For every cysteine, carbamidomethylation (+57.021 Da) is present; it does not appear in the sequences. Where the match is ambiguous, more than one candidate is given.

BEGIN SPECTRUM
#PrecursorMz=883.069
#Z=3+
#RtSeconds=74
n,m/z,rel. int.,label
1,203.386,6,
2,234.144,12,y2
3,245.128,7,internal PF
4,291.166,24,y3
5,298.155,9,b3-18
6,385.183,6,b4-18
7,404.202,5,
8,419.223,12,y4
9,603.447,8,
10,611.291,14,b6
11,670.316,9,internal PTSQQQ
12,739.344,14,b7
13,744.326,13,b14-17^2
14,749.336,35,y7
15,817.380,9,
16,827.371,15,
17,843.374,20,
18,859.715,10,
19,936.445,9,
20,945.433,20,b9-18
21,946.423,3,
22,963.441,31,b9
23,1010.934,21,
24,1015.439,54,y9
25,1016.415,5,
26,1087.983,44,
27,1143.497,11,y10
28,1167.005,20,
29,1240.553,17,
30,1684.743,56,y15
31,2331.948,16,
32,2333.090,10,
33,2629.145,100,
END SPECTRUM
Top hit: APFSAHQSHPTSQQQHENSEQGSK (prob. 90%)
Elemental formula: C109H163N37O41
Theoretical neutral mass: 2646.1807 Da
Intensity explained: 51%
Bond coverage: 9 of 23
Source protein: Uncharacterized protein (SMACR_06294, A0A8S9A3K9)
Protein positions: 57-80

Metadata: The sample under study is from Sordaria macrospora. Experimental condition: strain: R19027 (wild type); genotype: wild type; genome: PRJNA391581; material: mycelium; time: 7 days; medium: BMM liquid medium; method: trypsin digestion, pH 8. Digestion of the proteins employed trypsin.